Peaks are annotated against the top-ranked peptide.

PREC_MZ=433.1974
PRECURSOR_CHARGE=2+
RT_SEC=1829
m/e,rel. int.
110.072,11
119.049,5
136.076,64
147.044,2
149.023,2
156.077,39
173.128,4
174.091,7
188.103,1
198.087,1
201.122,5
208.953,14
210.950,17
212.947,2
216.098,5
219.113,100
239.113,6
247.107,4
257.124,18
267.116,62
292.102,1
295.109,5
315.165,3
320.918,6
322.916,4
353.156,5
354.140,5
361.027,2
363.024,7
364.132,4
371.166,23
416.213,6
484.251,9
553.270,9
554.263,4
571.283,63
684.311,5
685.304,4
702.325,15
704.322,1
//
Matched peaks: 110.072 [Imm-H], 136.076 [Imm-Y], 156.077 [y1], 173.128 [internal SI-28], 188.103 [internal NT-28], 198.087 [internal NT-18], 201.122 [internal SI], 216.098 [internal NT], 239.113 [y2-18], 257.124 [y2], 267.116 [a2], 295.109 [b2], 315.165 [internal SIN], 353.156 [y3-18], 354.140 [y3-17], 364.132 [b3-18], 371.166 [y3], 416.213 [internal SINT], 484.251 [y4], 553.270 [y5-18], 571.283 [y5], 684.311 [y6-18], 702.325 [y6]
Suggested sequence: YMSINTH
Confidence: very strong
Alternatives: none
Chemical formula: C37H56N10O12S
Precursor error: +0.3 ppm
Explained intensity: 67%
Measured neutral mass: 864.380 Da
Residues whose order the peaks leave open: none

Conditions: The sample was taken from Homo sapiens. MS/MS fragmentation: HCD.